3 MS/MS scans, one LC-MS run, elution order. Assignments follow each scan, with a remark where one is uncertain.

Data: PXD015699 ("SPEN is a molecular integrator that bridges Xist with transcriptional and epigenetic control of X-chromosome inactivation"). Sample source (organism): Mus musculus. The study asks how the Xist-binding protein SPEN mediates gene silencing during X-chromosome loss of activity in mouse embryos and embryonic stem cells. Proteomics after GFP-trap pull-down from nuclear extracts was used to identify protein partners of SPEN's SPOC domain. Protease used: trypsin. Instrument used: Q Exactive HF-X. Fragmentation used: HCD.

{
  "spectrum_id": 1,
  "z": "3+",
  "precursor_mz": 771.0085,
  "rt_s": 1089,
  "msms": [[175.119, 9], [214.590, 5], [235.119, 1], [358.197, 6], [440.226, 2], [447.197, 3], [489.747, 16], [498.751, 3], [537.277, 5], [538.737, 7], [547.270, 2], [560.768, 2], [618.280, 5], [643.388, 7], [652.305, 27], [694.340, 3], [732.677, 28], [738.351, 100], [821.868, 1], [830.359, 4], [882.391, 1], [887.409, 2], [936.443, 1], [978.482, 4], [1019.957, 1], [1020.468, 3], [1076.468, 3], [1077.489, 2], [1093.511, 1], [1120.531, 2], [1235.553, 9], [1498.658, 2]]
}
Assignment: DAPRPDHPPHDGHS[Phospho]PASRER [80%]; none of these [20%]
Neutral mass: 2310.004 Da
Assignments: 175.119 y1, 235.119 internal HP, 358.197 y6(2+), 440.226 b4, 447.197 internal PDHP, 489.747 y9-H3PO4(2+), 537.277 b5, 538.737 y9(2+), 547.270 y10-H3PO4(2+), 560.768 b10(2+), 618.280 b11(2+), 652.305 b6, 738.351 prec-H3PO4(3+), 830.359 y14(2+), 882.391 y7, 887.409 y16-H3PO4(2+), 978.482 y9-H3PO4, 1019.957 b19-H3PO4(2+), 1020.468 b19-H3PO4(2+)+i, 1076.468 y9, 1093.511 y10-H3PO4, 1120.531 b10, 1235.553 b11, 1498.658 b14-H3PO4

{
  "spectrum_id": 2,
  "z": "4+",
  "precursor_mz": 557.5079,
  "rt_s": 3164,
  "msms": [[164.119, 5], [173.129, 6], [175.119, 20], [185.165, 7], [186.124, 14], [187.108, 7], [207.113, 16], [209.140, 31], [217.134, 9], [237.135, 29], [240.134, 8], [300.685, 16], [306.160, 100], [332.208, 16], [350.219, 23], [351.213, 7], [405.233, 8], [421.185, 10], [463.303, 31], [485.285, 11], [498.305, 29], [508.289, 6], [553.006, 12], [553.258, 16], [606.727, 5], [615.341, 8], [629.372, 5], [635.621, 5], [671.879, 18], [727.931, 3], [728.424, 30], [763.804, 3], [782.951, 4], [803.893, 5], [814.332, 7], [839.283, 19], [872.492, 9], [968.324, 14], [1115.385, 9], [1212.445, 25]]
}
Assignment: HVLIHTGEKPFECDVCD[Dehydrated]M[Oxidation]R [70%]; HVLIHTGEKPFECD[Dehydrated]VCDM[Oxidation]R [15%]; none of these [15%]
Neutral mass: 2226.002 Da
Assignments for the leading candidate: 175.119 y1, 209.140 a2, 237.135 b2, 300.685 b5(2+), 332.208 b3-H2O, 350.219 b3, 351.213 b6(2+), 463.303 b4, 508.289 b9(2+), 553.006 prec-H2O(4+), 553.258 prec-NH3(4+), 606.727 y10(2+), 763.804 y13(2+), 803.893 b14(2+), 814.332 y14(2+), 839.283 y7, 968.324 y8, 1115.385 y9, 1212.445 y10

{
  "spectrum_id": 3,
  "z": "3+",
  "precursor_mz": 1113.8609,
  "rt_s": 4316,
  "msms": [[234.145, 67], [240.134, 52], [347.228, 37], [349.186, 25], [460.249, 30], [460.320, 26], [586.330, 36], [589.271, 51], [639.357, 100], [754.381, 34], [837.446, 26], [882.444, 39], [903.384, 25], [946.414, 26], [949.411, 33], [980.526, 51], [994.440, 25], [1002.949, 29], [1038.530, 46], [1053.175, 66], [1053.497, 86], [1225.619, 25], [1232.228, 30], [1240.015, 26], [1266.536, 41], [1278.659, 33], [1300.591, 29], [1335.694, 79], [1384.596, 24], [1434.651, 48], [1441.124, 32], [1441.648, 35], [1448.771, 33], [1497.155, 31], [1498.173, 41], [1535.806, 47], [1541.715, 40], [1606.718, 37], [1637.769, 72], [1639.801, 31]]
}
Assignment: not identified
Neutral mass: 3338.561 Da